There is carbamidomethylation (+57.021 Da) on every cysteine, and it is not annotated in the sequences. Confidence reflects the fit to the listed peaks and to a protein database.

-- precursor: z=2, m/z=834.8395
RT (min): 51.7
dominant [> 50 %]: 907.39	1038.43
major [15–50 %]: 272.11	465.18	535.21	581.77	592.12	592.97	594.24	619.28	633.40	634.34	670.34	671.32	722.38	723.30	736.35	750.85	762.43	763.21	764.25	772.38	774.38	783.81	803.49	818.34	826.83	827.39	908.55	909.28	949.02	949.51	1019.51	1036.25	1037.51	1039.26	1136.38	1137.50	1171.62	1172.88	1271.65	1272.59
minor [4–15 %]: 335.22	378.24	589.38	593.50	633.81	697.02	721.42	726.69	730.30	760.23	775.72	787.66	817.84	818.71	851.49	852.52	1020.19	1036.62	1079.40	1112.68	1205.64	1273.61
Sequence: FAEDAVEGEEGAECR (highly likely, 90%)
PTMs: only the fixed ones
Chemical formula: C67H101N19O29S
Precursor error: -5.3 ppm
Matched intensity: 15%
Backbone bonds with an ion: 7 of 14
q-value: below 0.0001
Order not fixed by the main ion series: F1-V6, G8-E9, C14-R15
Explained peaks:
y2 335.22
y4 535.21
y5 592.12
b6 633.40
y6 721.42
b7 762.43
y8 907.39
y9 1036.25
b12 1205.64

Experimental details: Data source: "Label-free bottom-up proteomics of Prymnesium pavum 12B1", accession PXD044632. The sample analysed here came from Prymnesium parvum. Sample details: strain: 12B1; material: lyophilized cell pellet; extract: tryptic peptides (urea/SDS lysate). The digest was prepared with trypsin. Spectra were acquired by CID fragmentation; the instrument was Orbitrap Fusion. Fragment tolerance: 0.5 m/z.